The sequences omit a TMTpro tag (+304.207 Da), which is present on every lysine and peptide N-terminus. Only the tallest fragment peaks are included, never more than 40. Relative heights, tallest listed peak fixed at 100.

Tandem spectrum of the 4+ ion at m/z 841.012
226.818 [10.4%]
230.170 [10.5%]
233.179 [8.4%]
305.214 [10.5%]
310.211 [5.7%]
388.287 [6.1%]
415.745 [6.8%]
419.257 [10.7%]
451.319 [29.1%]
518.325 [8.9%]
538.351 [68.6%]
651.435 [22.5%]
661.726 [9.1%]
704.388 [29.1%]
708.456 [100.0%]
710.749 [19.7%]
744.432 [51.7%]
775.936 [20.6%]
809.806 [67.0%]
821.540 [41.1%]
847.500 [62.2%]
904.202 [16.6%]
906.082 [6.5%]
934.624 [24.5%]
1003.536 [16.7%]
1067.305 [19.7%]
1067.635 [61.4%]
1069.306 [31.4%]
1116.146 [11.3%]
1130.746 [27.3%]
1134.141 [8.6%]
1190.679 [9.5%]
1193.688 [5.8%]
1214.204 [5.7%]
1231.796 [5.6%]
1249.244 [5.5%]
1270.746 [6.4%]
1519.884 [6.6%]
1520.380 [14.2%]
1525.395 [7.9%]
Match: NVADALDKDKFTPVLIGISK
Confidence in the match: confident, 99%
Matched intensity: 76%; Bond coverage: 14 of 19; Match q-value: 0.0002; Protein match: D-alanine--D-alanine ligase (ddl, Q6MQ94); Position in protein: 27-46; Taxon: Bdellovibrio bacteriovorus
Peak labels:
226.818 [10.4%] <unassigned>
230.170 [10.5%] <unassigned>
233.179 [8.4%] <unassigned>
305.214 [10.5%] <cleaved tag>
310.211 [5.7%] <internal-PVL>
388.287 [6.1%] <unassigned>
415.745 [6.8%] <unassigned>
419.257 [10.7%] <b1>
451.319 [29.1%] <y1>
518.325 [8.9%] <b2>
538.351 [68.6%] <y2>
651.435 [22.5%] <y3>
661.726 [9.1%] <b10(3+)>
704.388 [29.1%] <b4>
708.456 [100.0%] <y4>
710.749 [19.7%] <b11(3+)>
744.432 [51.7%] <b12(3+)>
775.936 [20.6%] <b9(2+)>
809.806 [67.0%] <b14(3+)>
821.540 [41.1%] <y5>
847.500 [62.2%] <b15(3+)>
904.202 [16.6%] <b17(3+)>
906.082 [6.5%] <y11(2+)>
934.624 [24.5%] <y6>
1003.536 [16.7%] <b7>
1067.305 [19.7%] <unassigned>
1067.635 [61.4%] <unassigned>
1069.306 [31.4%] <unassigned>
1116.146 [11.3%] <b12(2+)>
1130.746 [27.3%] <y8>
1134.141 [8.6%] <unassigned>
1190.679 [9.5%] <unassigned>
1193.688 [5.8%] <unassigned>
1214.204 [5.7%] <b14(2+)>
1231.796 [5.6%] <y9>
1249.244 [5.5%] <unassigned>
1270.746 [6.4%] <b15(2+)>
1519.884 [6.6%] <unassigned>
1520.380 [14.2%] <unassigned>
1525.395 [7.9%] <unassigned>

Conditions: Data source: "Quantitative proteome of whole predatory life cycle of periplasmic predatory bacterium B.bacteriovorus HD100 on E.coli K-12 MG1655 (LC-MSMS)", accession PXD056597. Source species: Bdellovibrio bacteriovorus HD100. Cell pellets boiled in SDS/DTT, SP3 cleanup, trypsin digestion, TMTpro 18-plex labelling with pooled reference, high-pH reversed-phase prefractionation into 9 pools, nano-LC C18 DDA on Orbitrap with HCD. Conditions of this sample: strain: HD100 and K-12 MG1655; material: cell pellet; genotype: wild type; medium: Ca/HEPES buffer. Enzyme used for proteolysis: trypsin. Acquired on Orbitrap Fusion Lumos.